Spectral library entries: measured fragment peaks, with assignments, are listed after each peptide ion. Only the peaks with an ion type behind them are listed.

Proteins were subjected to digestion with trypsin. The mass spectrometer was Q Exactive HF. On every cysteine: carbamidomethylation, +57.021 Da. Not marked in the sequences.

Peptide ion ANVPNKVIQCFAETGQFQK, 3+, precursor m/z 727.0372
120.081: 48.4 <imm F> / 129.102: 20.8 <y1-H2O> / 130.086: 4.1 <y1-NH3>
133.044: 6.8 <imm C(cam)> / 147.113: 14.2 <y1> / 158.093: 5.3 <a2>
169.061: 13.1 <b2-NH3> / 186.087: 100.0 <b2> / 257.162: 7.3 <a3>
285.157: 12.4 <b3> / 287.136: 4.2 <int TGQ> / 340.199: 12.9 <int PNK>
422.242: 11.3 <y3> / 439.269: 8.1 <int VPNK> / 607.321: 15.2 <y5>
680.412: 4.4 <int PNKVIQ> / 708.377: 16.4 <y6> / 723.406: 5.8 <b7>
836.507: 4.8 <b8> / 837.415: 12.8 <y7> / 908.449: 19.2 <y8>
939.463: 6.6 <y16-NH3++> / 947.983: 12.3 <y16++> / 1055.515: 11.6 <y9>
1215.537: 7.5 <y10> / 1343.606: 4.2 <y11> / 1456.675: 7.1 <y12>
P(correct): 0.99

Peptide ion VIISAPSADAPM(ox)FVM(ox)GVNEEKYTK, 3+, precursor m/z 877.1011
120.081: 7.5 <imm F> / 129.103: 12.6 <y1-H2O> / 136.076: 3.9 <imm Y>
167.082: 5.0 <int PS-H2O> / 183.113: 12.3 <int IS-H2O> / 185.093: 7.8 <int PS>
185.165: 93.1 <a2> / 199.181: 4.8 <int II-CO> / 201.123: 8.0 <int IS>
213.160: 100.0 <b2> / 227.176: 5.3 <int II> / 238.119: 10.8 <int SAP-H2O>
240.135: 12.3 <int EK-H2O> / 245.095: 5.4 <int PM(ox)> / 248.162: 6.8 <y2>
254.150: 24.9 <int ISA-H2O> / 256.131: 7.3 <int SAP> / 258.146: 10.3 <int EK>
272.163: 3.8 <int ISA> / 325.152: 3.8 <int VNE-H2O> / 326.245: 10.5 <b3>
343.162: 3.4 <int VNE> / 371.157: 24.9 <int PSAD> / 395.266: 12.5 <b4-H2O>
411.225: 10.1 <y3> / 413.279: 6.3 <b4> / 442.193: 20.5 <int PSADA>
466.300: 6.5 <b5-H2O> / 539.321: 12.4 <y4> / 797.393: 4.8 <y6>
852.901: 29.4 <y14++> / 856.423: 9.0 <y15-CH4SO++> / 888.423: 10.5 <y15++>
911.446: 13.8 <y7> / 1041.497: 36.4 <y19-CH4SO++> / 1064.479: 6.1 <y19-H2O++>
1064.995: 6.3 <y19-NH3++> / 1067.541: 19.5 <y9> / 1073.504: 35.3 <y19++>
1150.574: 11.0 <y10-CH4SO> / 1152.546: 10.1 <y21++> / 1214.581: 19.4 <y10>
1313.635: 6.3 <y11> / 1460.703: 7.5 <y12> / 1640.800: 21.4 <y14-CH4SO>
1704.805: 12.7 <y14> / 1775.821: 5.2 <y15>
P(correct): 0.99

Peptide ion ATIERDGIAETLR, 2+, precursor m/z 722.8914
173.092: 23.2 <b2> / 175.118: 100.0 <y1> / 268.164: 27.8 <b3-H2O>
389.250: 51.4 <y3> / 515.789: 22.4 <y9++> / 571.313: 24.8 <b5>
589.329: 34.1 <y5> / 686.342: 59.2 <b6> / 713.884: 36.6 <precursor-H2O++>
759.434: 78.5 <y7> / 856.447: 27.9 <b8> / 874.460: 46.4 <y8>
1056.534: 52.0 <b10>
P(correct): 0.99